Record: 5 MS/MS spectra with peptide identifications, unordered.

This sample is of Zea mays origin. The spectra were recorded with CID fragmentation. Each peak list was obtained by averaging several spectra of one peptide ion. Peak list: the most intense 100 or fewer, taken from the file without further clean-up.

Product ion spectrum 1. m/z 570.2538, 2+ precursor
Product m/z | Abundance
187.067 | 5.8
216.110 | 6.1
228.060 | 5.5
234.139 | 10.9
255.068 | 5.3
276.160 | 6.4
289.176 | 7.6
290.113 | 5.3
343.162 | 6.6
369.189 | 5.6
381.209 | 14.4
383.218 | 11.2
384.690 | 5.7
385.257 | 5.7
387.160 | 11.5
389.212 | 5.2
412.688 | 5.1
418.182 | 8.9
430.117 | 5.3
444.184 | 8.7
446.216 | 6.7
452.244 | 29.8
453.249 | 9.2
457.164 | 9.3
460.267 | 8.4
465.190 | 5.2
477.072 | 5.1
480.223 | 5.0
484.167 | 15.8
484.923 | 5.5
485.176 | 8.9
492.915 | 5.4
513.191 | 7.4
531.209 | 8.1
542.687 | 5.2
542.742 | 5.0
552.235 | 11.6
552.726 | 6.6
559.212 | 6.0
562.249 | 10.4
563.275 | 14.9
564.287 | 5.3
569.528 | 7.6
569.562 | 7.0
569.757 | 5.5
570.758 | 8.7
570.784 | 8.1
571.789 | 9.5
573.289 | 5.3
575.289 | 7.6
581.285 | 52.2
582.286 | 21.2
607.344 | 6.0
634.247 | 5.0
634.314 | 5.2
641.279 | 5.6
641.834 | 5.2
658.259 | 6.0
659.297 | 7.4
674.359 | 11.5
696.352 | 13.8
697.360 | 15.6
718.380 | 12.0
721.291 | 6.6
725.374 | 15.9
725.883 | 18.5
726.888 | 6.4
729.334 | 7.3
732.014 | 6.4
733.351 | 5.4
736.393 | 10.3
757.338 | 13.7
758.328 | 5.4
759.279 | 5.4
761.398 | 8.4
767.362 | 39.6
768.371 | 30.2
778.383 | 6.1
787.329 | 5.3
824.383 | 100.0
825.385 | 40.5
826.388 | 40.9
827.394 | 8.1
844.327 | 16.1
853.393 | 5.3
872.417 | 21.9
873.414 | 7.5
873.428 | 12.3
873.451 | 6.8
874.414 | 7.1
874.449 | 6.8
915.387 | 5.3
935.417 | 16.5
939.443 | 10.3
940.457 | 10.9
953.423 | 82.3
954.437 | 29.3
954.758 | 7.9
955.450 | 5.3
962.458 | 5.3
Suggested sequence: GEEGWEAFSK
Assignment confidence: 0.99
Labelled peaks:
234.139	y_2
381.209	y_3
452.244	y_4
581.285	y_5
767.362	y_6
824.383	y_7
412.688	y_7(2+)
953.423	y_8
187.067	b_2
559.212	b_5
759.279	b_7
563.275	y_5-H2O
935.417	y_8-H2O
531.209	a_5
387.160	WEA internal
444.184	GWEA internal
453.249	y_4 iso1
564.287	y_5-H2O iso1
582.286	y_5 iso1
768.371	y_6 iso1
825.385	y_7 iso1
826.388	y_7 iso2
827.394	y_7 iso3
954.437	y_8 iso1
955.450	y_8 iso2

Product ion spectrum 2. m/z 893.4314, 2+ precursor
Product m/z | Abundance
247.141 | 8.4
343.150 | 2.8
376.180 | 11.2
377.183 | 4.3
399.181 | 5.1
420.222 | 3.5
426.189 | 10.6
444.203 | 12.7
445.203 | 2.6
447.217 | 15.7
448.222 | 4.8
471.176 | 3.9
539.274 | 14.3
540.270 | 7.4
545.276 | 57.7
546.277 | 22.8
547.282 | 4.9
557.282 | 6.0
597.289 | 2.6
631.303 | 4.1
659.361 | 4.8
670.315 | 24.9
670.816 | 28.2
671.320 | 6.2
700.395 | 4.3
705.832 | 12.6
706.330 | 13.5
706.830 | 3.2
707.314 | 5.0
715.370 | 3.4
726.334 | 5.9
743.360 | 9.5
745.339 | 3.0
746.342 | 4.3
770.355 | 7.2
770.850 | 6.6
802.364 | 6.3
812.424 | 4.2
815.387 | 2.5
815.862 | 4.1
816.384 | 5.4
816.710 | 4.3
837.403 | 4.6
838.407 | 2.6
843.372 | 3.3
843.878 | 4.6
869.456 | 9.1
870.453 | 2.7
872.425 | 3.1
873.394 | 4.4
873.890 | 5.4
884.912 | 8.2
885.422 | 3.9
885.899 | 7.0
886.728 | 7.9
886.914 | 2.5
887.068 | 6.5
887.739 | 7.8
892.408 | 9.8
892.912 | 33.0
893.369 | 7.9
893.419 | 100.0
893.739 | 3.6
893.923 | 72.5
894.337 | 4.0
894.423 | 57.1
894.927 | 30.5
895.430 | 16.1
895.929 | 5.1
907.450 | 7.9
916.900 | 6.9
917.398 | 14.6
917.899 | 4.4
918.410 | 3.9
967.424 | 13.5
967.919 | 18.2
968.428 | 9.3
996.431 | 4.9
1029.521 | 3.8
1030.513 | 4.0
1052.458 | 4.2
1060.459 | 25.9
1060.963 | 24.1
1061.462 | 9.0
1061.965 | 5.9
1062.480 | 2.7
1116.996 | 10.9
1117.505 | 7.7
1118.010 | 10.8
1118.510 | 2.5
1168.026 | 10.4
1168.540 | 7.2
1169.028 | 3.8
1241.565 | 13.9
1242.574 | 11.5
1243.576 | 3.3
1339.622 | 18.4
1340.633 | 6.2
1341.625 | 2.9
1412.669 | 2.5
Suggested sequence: FVEAPSGGGDGPGIPSWR
Assignment confidence: 0.99
Labelled peaks:
545.276	y_4
715.370	y_6
812.424	y_7
869.456	y_8
1339.622	y_14
670.315	y_14(2+)
705.832	y_15(2+)
770.355	y_16(2+)
247.141	b_2
376.180	b_3
447.217	b_4
631.303	b_6
745.339	b_8
802.364	b_9
917.398	b_10
1241.565	b_14
884.912	precursor-NH3(2+)
893.419	precursor(2+)
471.176	PSGGGD internal
377.183	b_3 iso1
448.222	b_4 iso1
546.277	y_4 iso1
547.282	y_4 iso2
670.816	y_14(2+) iso1
671.320	y_14(2+) iso2
706.330	y_15(2+) iso1
706.830	y_15(2+) iso2
770.850	y_16(2+) iso1
870.453	y_8 iso1
885.422	precursor-NH3(2+) iso1
893.923	precursor(2+) iso1
894.423	precursor(2+) iso2
894.927	precursor(2+) iso3
918.410	b_10 iso1
1242.574	b_14 iso1
1243.576	b_14 iso2
1340.633	y_14 iso1
1341.625	y_14 iso2

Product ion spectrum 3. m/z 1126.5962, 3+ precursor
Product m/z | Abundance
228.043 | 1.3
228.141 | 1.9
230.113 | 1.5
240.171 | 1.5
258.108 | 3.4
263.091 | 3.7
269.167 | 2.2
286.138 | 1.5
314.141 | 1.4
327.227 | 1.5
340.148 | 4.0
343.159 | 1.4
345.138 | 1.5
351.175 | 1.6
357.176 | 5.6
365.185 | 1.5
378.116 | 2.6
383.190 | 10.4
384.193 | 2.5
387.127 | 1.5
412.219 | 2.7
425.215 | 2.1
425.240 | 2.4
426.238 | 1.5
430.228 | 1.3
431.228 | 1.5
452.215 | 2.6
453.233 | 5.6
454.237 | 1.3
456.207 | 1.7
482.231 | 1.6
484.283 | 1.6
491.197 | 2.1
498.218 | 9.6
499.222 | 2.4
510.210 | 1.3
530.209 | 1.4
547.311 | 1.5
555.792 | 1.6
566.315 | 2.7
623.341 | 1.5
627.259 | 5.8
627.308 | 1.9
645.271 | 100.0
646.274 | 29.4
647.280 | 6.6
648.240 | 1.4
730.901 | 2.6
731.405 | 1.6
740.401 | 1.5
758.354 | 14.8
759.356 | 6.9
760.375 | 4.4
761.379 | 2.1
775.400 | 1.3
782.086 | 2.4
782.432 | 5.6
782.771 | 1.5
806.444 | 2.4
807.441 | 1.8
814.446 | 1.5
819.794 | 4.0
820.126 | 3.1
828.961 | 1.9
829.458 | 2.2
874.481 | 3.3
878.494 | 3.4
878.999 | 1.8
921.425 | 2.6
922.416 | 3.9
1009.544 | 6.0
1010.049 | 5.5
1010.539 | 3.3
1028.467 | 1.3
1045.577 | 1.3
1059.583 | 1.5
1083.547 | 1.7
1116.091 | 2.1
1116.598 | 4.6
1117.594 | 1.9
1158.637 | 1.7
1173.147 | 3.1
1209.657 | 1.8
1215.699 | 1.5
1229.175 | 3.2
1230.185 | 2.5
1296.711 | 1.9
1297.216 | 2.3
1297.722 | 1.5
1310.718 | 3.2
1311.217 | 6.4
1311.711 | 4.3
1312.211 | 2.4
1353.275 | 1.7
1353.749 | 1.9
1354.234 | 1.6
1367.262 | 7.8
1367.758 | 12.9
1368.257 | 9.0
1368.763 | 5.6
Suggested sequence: GLTSAPGRPRVPPSSPVVFDVNLLYIPGLDDE
Assignment confidence: 0.99
Labelled peaks:
263.091	y_2
378.116	y_3
491.197	y_4
645.271	y_6
758.354	y_7
921.425	y_8
430.228	b_5
740.401	b_8
730.901	b_15(2+)
828.961	b_17(2+)
878.494	b_18(2+)
1009.544	b_20(2+)
1116.091	b_22(2+)
1229.175	b_24(2+)
1310.718	b_25(2+)
1367.262	b_26(2+)
530.209	y_5-H2O
627.259	y_6-H2O
412.219	b_5-H2O
286.138	GLD internal
357.176	TSAP internal
383.190	PGLD internal
431.228	YIPG internal
498.218	PGLDD internal
384.193	PGLD internal iso1
499.222	PGLDD internal iso1
646.274	y_6 iso1
647.280	y_6 iso2
731.405	b_15(2+) iso1
759.356	y_7 iso1
829.458	b_17(2+) iso1
878.999	b_18(2+) iso1
1010.049	b_20(2+) iso1
1010.539	b_20(2+) iso2
1116.598	b_22(2+) iso1
1311.217	b_25(2+) iso1
1311.711	b_25(2+) iso2
1312.211	b_25(2+) iso3
1367.758	b_26(2+) iso1
1368.257	b_26(2+) iso2
1368.763	b_26(2+) iso3

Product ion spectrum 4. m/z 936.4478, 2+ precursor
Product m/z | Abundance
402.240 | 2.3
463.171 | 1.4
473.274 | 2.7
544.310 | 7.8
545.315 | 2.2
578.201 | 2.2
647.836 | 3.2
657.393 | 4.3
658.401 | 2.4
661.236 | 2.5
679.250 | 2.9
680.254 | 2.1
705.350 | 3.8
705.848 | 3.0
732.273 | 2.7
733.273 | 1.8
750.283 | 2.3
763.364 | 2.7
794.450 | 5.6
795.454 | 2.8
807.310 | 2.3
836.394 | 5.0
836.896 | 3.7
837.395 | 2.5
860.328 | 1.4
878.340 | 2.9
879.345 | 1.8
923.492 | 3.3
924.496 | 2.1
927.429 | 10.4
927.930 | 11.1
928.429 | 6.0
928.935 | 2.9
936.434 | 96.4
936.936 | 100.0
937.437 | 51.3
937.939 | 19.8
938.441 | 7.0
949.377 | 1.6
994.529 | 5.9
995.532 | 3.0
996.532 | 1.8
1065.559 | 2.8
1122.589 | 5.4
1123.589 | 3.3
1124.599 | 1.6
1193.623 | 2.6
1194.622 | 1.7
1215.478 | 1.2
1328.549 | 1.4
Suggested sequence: EAFDDTAGAAEHIAAGGLR
Assignment confidence: 0.99
Labelled peaks:
402.240	y_4
473.274	y_5
544.310	y_6
657.393	y_7
794.450	y_8
923.492	y_9
994.529	y_10
1065.559	y_11
1122.589	y_12
1193.623	y_13
647.836	y_14(2+)
705.350	y_15(2+)
836.394	y_17(2+)
463.171	b_4
578.201	b_5
679.250	b_6
750.283	b_7
807.310	b_8
878.340	b_9
949.377	b_10
1215.478	b_12
1328.549	b_13
661.236	b_6-H2O
732.273	b_7-H2O
860.328	b_9-H2O
927.429	precursor-H2O(2+)
936.434	precursor(2+)
545.315	y_6 iso1
658.401	y_7 iso1
680.254	b_6 iso1
705.848	y_15(2+) iso1
733.273	b_7-H2O iso1
795.454	y_8 iso1
836.896	y_17(2+) iso1
837.395	y_17(2+) iso2
879.345	b_9 iso1
924.496	y_9 iso1
927.930	precursor-H2O(2+) iso1
928.429	precursor-H2O(2+) iso2
928.935	precursor-H2O(2+) iso3
936.936	precursor(2+) iso1
937.437	precursor(2+) iso2
937.939	precursor(2+) iso3
995.532	y_10 iso1
996.532	y_10 iso2
1123.589	y_12 iso1
1124.599	y_12 iso2
1194.622	y_13 iso1

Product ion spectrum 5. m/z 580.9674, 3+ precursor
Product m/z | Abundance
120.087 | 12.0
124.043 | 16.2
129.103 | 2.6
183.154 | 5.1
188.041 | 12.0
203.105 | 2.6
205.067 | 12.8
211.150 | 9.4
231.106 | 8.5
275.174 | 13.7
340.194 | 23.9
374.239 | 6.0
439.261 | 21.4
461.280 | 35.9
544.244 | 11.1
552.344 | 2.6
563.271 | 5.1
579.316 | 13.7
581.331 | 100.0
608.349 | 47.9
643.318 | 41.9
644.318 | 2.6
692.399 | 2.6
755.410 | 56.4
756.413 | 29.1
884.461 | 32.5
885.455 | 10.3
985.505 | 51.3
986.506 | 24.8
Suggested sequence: GM(ox)PLEVITEFFSVGAK
Assignment confidence: 0.99
Labelled peaks:
275.174	y_3
374.239	y_4
461.280	y_5
608.349	y_6
755.410	y_7
884.461	y_8
985.505	y_9
205.067	b_2
544.244	b_5
643.318	b_6
129.103	y_1-H2O
579.316	b_6-CH4SO
692.399	b_7-CH4SO
183.154	PL-CO internal
211.150	PL internal
340.194	PLE internal
439.261	PLEV internal
552.344	PLEVI internal
644.318	b_6 iso1
756.413	y_7 iso1
885.455	y_8 iso1
986.506	y_9 iso1